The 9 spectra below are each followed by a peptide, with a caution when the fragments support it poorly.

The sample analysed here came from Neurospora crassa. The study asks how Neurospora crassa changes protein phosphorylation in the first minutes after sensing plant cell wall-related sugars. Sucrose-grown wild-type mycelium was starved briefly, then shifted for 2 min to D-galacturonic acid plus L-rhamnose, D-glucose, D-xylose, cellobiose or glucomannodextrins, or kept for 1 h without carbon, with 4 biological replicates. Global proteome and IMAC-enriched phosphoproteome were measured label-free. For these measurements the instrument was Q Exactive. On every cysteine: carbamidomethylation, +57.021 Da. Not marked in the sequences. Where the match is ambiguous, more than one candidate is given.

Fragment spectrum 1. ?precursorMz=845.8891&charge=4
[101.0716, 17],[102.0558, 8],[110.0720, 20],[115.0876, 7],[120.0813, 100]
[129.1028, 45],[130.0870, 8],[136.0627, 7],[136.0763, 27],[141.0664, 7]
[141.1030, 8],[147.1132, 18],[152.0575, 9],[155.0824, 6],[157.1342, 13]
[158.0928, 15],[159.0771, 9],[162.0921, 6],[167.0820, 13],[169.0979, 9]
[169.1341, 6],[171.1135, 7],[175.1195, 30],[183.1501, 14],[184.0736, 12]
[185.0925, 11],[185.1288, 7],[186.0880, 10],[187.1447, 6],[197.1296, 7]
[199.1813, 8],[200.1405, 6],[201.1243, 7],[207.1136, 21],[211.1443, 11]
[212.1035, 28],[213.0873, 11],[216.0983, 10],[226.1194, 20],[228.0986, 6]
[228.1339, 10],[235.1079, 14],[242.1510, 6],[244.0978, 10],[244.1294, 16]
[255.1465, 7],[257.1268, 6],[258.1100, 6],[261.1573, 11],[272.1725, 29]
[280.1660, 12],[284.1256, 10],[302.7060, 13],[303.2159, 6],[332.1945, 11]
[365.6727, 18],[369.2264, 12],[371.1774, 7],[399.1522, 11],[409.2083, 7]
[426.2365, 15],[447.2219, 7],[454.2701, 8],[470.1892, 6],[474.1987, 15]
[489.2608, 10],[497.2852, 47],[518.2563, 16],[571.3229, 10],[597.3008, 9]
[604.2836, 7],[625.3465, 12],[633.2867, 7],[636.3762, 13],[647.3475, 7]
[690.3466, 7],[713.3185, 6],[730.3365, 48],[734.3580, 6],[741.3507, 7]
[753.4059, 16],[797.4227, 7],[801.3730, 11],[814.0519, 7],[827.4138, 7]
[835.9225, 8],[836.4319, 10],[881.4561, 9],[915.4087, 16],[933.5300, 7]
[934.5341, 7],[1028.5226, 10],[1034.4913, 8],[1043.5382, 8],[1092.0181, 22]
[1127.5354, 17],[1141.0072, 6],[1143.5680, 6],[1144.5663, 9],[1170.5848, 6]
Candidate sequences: no reliable match

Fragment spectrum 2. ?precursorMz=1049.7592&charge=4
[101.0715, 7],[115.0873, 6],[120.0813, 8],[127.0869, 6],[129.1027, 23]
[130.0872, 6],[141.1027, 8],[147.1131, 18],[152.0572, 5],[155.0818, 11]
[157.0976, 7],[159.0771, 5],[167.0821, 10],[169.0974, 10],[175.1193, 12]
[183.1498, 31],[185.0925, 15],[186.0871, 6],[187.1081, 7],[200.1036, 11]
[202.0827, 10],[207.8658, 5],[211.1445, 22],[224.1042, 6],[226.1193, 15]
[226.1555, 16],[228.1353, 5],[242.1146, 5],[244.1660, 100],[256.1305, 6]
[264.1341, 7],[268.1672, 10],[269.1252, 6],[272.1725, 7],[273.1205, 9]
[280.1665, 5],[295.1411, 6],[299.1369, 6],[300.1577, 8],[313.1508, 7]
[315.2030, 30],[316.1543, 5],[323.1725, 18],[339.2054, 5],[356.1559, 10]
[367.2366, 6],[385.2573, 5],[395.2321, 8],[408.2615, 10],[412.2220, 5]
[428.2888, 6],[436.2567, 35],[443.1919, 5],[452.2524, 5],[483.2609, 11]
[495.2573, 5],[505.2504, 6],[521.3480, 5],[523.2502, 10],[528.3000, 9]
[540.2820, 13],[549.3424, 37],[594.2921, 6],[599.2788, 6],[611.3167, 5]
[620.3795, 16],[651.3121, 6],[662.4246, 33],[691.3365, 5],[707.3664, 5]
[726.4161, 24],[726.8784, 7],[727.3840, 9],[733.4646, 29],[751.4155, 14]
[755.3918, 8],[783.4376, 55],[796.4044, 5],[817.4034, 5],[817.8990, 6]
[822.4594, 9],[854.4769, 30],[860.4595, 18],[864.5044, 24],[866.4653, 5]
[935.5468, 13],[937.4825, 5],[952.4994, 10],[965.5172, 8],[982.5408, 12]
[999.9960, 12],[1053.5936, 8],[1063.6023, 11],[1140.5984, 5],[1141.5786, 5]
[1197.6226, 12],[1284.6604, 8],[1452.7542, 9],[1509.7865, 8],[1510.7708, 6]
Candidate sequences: none found

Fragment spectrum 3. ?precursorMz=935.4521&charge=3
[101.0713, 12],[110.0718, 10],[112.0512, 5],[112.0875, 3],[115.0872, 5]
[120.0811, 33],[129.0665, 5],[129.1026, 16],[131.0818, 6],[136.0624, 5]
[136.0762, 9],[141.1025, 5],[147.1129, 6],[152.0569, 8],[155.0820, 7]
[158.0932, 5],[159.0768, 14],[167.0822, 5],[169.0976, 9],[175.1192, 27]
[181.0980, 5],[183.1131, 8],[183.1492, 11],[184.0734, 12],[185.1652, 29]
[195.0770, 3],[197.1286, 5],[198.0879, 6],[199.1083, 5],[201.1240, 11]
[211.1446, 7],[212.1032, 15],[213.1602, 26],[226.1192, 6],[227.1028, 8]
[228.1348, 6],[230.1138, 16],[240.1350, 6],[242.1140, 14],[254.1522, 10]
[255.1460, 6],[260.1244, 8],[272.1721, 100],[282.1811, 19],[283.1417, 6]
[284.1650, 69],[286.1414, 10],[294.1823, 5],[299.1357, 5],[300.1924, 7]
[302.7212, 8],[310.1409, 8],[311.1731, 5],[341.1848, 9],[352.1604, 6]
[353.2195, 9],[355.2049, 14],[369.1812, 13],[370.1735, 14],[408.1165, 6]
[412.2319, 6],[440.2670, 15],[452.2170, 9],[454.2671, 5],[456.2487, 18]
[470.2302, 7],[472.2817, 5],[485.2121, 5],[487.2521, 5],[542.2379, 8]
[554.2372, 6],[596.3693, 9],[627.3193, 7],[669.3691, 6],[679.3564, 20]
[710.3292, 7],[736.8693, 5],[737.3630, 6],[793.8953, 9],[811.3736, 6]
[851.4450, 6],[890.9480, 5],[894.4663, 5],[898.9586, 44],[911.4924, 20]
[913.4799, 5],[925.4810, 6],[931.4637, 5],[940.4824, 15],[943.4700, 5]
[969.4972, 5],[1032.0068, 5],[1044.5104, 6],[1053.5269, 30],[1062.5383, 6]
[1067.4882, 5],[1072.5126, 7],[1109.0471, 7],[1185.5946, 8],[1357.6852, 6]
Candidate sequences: none found

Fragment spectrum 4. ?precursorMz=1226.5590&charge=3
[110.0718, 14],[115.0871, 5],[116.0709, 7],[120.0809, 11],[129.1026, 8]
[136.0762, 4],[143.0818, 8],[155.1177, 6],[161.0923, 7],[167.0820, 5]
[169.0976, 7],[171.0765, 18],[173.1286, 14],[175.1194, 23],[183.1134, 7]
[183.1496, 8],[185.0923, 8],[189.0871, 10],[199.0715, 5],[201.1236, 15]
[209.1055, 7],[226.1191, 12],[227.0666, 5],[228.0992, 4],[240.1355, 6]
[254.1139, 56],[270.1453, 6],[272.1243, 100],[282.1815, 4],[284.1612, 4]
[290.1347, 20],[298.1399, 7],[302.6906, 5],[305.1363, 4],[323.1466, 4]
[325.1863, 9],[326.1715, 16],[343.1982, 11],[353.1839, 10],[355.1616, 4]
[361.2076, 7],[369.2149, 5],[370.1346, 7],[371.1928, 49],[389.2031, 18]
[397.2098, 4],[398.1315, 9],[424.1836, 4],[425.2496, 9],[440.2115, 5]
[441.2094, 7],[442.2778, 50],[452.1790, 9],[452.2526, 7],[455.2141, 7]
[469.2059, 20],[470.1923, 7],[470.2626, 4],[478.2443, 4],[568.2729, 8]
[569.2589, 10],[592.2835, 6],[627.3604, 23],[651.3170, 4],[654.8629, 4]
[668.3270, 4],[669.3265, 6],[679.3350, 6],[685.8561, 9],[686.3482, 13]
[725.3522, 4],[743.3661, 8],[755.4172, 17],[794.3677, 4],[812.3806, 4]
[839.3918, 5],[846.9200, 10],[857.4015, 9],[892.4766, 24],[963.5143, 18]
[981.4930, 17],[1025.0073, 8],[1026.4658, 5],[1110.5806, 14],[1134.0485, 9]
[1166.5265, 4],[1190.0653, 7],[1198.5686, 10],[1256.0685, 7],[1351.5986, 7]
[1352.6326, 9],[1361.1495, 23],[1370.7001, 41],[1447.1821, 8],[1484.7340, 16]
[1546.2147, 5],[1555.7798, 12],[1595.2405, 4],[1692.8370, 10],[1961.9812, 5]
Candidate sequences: no confident match

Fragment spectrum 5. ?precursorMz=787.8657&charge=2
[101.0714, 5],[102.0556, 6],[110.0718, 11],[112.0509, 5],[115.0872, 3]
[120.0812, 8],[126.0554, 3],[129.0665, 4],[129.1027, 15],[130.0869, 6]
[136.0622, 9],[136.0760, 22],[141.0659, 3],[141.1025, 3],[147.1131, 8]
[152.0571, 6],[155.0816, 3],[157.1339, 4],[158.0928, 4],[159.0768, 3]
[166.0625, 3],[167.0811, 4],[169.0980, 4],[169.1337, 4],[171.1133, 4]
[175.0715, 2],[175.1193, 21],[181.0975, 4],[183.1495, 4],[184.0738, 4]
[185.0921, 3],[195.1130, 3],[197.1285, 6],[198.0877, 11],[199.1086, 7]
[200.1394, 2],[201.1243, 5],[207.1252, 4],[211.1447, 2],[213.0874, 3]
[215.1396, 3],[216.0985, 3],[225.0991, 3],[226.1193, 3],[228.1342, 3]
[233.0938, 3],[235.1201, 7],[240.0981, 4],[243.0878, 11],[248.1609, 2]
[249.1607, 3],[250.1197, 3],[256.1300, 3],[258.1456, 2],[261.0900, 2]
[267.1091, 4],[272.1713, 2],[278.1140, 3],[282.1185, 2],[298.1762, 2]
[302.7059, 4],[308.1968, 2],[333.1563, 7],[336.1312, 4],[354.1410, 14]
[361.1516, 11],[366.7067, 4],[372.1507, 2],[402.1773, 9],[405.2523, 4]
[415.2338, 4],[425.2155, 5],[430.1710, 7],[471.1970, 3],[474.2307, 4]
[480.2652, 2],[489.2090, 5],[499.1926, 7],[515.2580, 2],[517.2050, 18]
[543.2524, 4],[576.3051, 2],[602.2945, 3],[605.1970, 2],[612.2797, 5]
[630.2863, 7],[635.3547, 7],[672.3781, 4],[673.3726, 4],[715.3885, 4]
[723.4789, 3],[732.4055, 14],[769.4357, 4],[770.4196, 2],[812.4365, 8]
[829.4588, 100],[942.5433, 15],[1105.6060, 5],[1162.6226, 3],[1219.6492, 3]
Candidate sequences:
1) SST(ph)GGYLPPPISYR: 65%
2) S(ph)STGGYLPPPISYR: 20%
3) SS(ph)TGGYLPPPISYR: 15%
These differ only in where the modification sits.
Ions assigned for the leading candidate:
175.1193: y1+ +R
425.2155: y3+ +SY
635.3547: y5+ +PI
732.4055: y6+ +P
829.4588: y7+ +P
415.2338: y7++
942.5433: y8+ +L
1105.6060: y9+ +Y
1162.6226: y10+ +G
1219.6492: y11+ +G
175.0715: b2+ +SS
158.0928: y1-NH3+
812.4365: y7-NH3+
372.1507: b5-H3PO4+
278.1140: GGY internal
298.1762: PIS internal
308.1968: LPP internal
405.2523: LPPP internal
136.0760: Imm-Y

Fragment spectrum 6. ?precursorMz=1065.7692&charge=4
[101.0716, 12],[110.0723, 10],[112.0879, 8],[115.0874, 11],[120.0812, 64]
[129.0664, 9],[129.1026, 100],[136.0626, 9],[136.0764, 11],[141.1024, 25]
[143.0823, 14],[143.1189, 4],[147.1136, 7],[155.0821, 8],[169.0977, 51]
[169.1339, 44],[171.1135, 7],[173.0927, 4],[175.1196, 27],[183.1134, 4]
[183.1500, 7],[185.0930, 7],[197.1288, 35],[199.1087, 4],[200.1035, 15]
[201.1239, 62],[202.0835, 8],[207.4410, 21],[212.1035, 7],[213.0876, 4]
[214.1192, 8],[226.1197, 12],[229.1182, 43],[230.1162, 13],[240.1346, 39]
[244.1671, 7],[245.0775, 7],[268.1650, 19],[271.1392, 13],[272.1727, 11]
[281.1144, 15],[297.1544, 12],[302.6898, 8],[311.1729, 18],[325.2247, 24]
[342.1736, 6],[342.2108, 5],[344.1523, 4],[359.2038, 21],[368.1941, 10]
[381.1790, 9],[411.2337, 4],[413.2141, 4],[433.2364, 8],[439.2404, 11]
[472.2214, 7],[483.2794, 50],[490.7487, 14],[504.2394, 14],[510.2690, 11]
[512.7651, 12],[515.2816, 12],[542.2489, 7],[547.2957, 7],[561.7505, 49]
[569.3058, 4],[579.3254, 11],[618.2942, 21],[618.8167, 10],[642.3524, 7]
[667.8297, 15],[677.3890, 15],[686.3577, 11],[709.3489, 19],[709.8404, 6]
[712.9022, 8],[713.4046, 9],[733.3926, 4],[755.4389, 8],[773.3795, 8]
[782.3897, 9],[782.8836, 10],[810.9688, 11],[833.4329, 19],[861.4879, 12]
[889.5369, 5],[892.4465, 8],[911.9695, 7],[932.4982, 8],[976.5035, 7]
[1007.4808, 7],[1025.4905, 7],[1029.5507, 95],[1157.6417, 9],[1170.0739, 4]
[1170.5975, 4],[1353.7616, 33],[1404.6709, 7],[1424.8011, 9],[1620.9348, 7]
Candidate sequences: unassigned

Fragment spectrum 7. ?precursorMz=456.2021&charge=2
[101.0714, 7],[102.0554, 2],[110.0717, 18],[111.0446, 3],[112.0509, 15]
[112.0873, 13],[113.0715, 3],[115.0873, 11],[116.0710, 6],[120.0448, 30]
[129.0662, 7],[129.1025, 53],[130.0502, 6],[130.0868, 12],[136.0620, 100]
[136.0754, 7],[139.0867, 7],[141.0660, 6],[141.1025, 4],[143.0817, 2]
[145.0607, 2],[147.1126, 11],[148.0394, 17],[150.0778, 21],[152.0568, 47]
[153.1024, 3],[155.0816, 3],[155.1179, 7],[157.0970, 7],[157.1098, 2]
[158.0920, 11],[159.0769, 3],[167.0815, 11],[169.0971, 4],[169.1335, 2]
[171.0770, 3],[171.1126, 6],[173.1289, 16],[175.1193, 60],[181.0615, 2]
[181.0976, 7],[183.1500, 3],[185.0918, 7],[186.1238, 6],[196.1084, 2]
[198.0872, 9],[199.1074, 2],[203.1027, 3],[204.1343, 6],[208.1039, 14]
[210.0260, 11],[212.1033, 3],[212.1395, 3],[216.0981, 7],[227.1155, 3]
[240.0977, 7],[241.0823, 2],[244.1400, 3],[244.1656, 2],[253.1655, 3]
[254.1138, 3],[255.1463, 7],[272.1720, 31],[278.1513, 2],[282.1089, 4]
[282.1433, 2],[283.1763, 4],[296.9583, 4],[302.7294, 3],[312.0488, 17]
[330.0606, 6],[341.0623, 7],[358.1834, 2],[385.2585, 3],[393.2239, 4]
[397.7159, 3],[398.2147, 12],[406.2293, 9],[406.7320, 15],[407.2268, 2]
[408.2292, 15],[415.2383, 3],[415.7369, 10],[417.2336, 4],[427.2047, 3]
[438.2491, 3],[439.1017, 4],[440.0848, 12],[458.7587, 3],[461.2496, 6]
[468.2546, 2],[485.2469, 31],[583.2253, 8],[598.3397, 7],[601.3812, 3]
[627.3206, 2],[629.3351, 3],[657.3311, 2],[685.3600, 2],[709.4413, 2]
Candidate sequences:
1) AGSISGS(ph)PR: 65%
2) AGSIS(ph)GSPR: 30%
These differ only in where the modification sits.
Ions assigned for the leading candidate:
175.1193: y1+ +R
272.1720: y2+ +P
583.2253: y5+ +SGS(ph)
129.0662: b2+ +AG
216.0981: b3+ +S
157.1098: y1-H2O+
158.0920: y1-NH3+
255.1463: y2-NH3+
485.2469: y5-H3PO4+
685.3600: y7-H3PO4+
198.0872: b3-H2O+
101.0714: a2+
112.0873: Imm-R-NH3

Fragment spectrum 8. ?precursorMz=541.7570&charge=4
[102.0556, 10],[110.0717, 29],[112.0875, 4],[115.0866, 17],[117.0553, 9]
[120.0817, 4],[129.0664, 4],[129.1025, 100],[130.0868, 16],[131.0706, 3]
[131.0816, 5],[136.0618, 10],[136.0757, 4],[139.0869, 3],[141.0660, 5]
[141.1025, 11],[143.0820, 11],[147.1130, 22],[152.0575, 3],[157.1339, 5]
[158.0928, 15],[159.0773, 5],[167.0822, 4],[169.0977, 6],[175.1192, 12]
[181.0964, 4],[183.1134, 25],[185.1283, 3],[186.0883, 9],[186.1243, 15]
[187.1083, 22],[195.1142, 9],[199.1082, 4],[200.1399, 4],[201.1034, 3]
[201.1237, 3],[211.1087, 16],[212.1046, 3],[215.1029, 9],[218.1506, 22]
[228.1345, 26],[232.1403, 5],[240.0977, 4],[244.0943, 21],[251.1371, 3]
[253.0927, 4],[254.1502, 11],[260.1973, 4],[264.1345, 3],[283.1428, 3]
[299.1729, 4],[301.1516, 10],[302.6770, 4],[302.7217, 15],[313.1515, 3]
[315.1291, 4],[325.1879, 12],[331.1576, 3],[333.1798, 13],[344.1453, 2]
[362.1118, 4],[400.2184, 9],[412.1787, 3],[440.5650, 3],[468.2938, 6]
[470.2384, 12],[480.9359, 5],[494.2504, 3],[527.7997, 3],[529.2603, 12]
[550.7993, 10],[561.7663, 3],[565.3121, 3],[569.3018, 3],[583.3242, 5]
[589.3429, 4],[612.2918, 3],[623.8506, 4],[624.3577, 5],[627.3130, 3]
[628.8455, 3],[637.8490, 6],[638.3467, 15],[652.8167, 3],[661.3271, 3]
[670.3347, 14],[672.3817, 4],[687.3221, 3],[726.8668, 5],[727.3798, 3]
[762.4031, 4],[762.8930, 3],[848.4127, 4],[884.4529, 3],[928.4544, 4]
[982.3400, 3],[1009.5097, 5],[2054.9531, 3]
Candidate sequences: unidentified

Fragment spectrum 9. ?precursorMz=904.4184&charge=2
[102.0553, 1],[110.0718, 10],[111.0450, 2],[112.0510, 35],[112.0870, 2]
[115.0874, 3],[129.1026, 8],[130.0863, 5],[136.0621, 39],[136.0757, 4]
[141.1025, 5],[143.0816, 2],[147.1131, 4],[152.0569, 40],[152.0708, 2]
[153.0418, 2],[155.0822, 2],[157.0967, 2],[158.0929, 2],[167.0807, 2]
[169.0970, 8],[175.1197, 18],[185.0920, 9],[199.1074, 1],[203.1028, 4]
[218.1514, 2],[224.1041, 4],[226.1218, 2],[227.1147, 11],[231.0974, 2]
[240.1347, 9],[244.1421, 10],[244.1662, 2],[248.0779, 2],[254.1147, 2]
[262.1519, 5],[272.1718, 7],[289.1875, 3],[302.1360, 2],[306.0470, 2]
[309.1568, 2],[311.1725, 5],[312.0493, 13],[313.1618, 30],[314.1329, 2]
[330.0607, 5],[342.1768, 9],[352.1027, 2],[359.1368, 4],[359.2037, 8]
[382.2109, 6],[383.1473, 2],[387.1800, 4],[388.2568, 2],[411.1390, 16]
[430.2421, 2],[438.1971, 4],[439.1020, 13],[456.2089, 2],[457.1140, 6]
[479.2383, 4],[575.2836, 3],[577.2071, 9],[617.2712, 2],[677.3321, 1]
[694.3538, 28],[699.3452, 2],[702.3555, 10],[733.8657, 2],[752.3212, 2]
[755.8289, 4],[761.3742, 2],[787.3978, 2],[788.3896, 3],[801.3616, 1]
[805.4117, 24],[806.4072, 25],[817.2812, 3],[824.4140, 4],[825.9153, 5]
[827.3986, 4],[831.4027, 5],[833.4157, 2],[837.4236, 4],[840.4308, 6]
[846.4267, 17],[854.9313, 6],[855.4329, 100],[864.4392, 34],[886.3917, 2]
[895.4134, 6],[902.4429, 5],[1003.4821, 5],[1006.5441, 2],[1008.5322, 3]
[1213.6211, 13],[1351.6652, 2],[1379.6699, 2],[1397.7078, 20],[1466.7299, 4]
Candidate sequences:
1) SRS(ph)PSPLTAEGGSAAPSR: 99%
Bonds covered: 11 of 17
Ions assigned:
175.1197: y1+ +R
262.1519: y2+ +S
359.2037: y3+ +P
430.2421: y4+ +A
702.3555: y8+
831.4027: y9+ +E
902.4429: y10+ +A
1003.4821: y11+ +T
1213.6211: y13+ +PL
1397.7078: y15+ +PS
244.1421: b2+ +SR
411.1390: b3+ +S(ph)
158.0929: y1-NH3+
342.1768: y3-NH3+
1466.7299: y16-H3PO4+
733.8657: y16-H3PO4++
227.1147: b2-NH3+
313.1618: b3-H3PO4+
1351.6652: b15-H3PO4+
383.1473: a3+
855.4329: precursor-H3PO4++
895.4134: precursor-H2O++
240.1347: AAP internal
302.1360: TAE internal
102.0553: Imm-E
112.0870: Imm-R-NH3